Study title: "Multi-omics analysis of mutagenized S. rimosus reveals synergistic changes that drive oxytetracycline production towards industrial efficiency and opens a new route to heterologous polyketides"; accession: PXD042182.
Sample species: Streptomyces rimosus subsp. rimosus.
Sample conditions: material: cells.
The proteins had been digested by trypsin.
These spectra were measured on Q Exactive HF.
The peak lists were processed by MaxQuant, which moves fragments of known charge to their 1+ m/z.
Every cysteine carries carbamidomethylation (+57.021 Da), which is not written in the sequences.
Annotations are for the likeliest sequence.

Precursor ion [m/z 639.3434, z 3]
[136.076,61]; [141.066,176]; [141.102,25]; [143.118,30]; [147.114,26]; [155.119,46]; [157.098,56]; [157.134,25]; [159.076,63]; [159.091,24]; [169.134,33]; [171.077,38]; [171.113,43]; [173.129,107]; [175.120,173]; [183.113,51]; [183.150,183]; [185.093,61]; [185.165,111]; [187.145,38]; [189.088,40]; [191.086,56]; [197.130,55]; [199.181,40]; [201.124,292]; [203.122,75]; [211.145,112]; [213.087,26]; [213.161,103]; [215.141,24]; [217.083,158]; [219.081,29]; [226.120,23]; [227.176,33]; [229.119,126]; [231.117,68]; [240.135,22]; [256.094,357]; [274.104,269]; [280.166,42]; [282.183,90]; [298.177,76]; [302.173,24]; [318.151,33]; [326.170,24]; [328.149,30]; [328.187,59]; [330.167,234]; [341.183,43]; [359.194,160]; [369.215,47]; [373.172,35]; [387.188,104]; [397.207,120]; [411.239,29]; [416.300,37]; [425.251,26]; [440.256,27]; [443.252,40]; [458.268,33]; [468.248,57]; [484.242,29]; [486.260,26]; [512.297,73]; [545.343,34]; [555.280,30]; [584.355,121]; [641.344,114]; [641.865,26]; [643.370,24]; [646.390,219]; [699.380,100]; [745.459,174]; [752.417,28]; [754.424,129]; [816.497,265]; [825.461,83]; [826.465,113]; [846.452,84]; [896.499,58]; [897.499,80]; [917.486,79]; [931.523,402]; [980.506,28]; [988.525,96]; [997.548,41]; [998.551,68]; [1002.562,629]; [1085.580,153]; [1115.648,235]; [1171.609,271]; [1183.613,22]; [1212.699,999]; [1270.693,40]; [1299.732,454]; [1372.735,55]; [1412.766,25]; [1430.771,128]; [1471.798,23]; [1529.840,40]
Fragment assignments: 141.07 (b2-H2O); 143.12 (internal AV-CO); 157.10 (internal SP-CO); 159.08 (b2); 171.11 (internal AV); 173.13 (internal VT-CO); 175.12 (y1); 183.11 (internal VT-H2O); 183.15 (internal PL-CO); 185.09 (internal SP); 185.17 (internal IV-CO); 189.09 (internal TD-CO); 191.09 (internal MS-CO); 201.12 (internal VT); 203.12 (internal VM-CO); 211.15 (internal PL); 213.16 (internal IV); 217.08 (internal TD); 219.08 (internal MS); 229.12 (internal DI); 231.12 (internal VM); 256.09 (b3-H2O); 274.10 (b3); 280.17 (internal SPL-H2O); 282.18 (internal PLA); 298.18 (internal SPL); 318.15 (internal VMS); 328.19 (internal DIV); 330.17 (internal TDI); 359.19 (a4); 369.22 (internal SPLA); 387.19 (b4); 397.21 (internal PLAD); 416.30 (y3); 443.25 (internal VTEL); 468.25 (b5-H2O); 486.26 (b5); 545.34 (y4); 646.39 (y5); 745.46 (y6); 816.50 (y7); 931.52 (y8); 1002.56 (y9); 1115.65 (y10); 1212.70 (y11); 1299.73 (y12); 1412.77 (y13-H2O); 1430.77 (y13); 1529.84 (y14)
First choice: GTDIVMSPLADAVTELKR (prob. 0.99)
Calculated mass: 1915.0085 Da
Error: -0.0 ppm
Bond coverage: 15 of 17
Organism: Streptomyces rimosus
Observed mass: 1915.008 Da